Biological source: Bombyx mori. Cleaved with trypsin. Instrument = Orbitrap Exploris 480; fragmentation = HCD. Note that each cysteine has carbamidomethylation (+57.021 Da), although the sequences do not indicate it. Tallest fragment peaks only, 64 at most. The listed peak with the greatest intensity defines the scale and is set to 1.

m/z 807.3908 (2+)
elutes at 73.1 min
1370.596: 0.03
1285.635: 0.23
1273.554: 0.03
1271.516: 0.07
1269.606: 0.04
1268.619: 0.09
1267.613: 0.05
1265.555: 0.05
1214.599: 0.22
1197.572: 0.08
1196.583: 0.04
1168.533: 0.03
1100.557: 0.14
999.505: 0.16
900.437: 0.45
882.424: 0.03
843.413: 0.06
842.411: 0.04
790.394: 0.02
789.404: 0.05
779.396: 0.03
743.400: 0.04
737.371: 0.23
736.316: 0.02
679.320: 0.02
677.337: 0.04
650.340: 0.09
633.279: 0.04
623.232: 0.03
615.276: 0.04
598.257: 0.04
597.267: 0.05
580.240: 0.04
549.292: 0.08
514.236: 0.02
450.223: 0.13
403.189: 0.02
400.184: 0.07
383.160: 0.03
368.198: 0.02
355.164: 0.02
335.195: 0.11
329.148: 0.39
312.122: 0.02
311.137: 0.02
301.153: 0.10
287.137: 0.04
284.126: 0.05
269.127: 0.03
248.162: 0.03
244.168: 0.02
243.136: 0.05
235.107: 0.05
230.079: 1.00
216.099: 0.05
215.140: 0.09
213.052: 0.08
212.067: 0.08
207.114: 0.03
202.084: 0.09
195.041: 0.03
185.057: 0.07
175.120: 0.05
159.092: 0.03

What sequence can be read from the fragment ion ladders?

The precursor m/z of 807.3908 at charge 2+ translates to a neutral mass of 1612.767 Da.

y series, read from the C-terminus, starting from water plus a proton (19.018):
y2 248.162: +229.144 = a gap that fits K + T (order open)
y3 335.195: +87.033 = S
y4 450.223: +115.028 = D
y5 549.292: +99.069 = V
y6 650.340: +101.048 = T
y7 737.371: +87.031 = S
y8 900.437: +163.066 = Y
y9 999.505: +99.068 = V
y10 1100.557: +101.052 = T
y11 1214.599: +114.042 = N
y12 1285.635: +71.036 = A
End of the y ladder to MH+: 328.14 = a gap that this step does not resolve

Series: b; read from: N-terminus; start: a proton (1.007):
b2 230.079: +229.072 = a gap that fits D + N (order open)
b3 329.148: +99.069 = V
b4 400.184: +71.036 = A
b6 615.276: +215.092 = a gap that fits N + T, or Q + S (order open)

These steps get as far as [229.072]VANTVYSTVDS[229.144], leaving the gaps open.

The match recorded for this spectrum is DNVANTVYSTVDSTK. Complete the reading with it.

229.072 = DN (calculated 229.070)
229.144 = TK (calculated 229.143)
The whole peptide comes to 1612.758 Da, against 1612.767 measured.

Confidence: 0.99
Marked peaks: 202.084 a2+, 212.067 b2-H2O+, 213.052 b2-NH3+, 216.099 internal NT, 230.079 b2+, 248.162 y2+, 269.127 internal ANT-H2O, 287.137 internal ANT, 301.153 a3+, 311.137 b3-H2O+, 312.122 b3-NH3+, 329.148 b3+, 335.195 y3+, 383.160 b4-NH3+, 400.184 b4+, 450.223 y4+, 549.292 y5+, 597.267 b6-H2O+, 598.257 b6-NH3+, 615.276 b6+, 650.340 y6+, 737.371 y7+, 882.424 y8-H2O+, 900.437 y8+, 999.505 y9+, 1100.557 y10+, 1196.583 y11-H2O+, 1197.572 y11-NH3+, 1214.599 y11+, 1268.619 y12-NH3+, 1285.635 y12+